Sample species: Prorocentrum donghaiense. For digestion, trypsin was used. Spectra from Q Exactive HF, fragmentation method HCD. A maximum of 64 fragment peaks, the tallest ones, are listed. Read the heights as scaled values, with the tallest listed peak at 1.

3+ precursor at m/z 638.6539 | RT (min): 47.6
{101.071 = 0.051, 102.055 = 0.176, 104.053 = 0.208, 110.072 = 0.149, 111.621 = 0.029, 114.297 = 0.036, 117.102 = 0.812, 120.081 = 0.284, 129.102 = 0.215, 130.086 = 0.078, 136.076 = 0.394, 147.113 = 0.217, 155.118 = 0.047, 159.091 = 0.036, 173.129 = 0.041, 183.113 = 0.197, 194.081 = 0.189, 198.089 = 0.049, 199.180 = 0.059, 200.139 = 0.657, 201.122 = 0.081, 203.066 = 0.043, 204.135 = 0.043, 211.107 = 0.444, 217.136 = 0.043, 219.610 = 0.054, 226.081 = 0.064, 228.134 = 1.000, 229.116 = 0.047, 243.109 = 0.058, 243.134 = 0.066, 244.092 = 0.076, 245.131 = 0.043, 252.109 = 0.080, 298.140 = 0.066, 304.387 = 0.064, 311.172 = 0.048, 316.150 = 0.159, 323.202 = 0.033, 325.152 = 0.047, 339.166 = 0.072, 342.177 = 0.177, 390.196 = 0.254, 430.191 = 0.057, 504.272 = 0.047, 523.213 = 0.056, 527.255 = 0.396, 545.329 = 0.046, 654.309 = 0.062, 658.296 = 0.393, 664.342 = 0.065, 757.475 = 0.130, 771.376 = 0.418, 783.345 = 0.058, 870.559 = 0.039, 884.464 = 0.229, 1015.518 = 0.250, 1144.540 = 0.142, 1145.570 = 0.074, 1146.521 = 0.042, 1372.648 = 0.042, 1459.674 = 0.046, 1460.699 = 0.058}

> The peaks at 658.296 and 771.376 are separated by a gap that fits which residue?
The interval measures 113.080 and matches leucine or isoleucine (L/I), residue mass 113.084.

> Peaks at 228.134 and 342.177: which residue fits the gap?
Observed 114.043, residue mass 114.043, matched to asparagine (N).

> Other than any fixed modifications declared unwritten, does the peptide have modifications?
Nope.

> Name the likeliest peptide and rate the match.
VQNLSDLEMLLMHNEK (near certain, 99%)

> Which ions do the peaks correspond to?
101.071	imm. Q
102.055	imm. E
104.053	imm. M
110.072	imm. H
129.102	y1-H2O+
130.086	y1-NH3+
147.113	y1+
173.129	internal LS-CO
183.113	internal LS-H2O
200.139	a2+
201.122	internal LS
203.066	internal SD
211.107	b2-NH3+
217.136	internal ML-CO
226.081	internal NE-H2O
228.134	b2+
229.116	internal DL
243.109	internal QN
243.134	internal LE
244.092	internal NE
245.131	internal ML
252.109	internal HN
298.140	internal LSD-H2O
316.150	internal LSD
325.152	b3-NH3+
342.177	b3+
390.196	y3+
430.191	internal NLSD
527.255	y4+
658.296	y5+
771.376	y6+
884.464	y7+
1015.518	y8+
1144.540	y9+
1372.648	y11+
1459.674	y12+

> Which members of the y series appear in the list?
y1, y3, y4, y5, y6, y7, y8, y9, y11 and y12.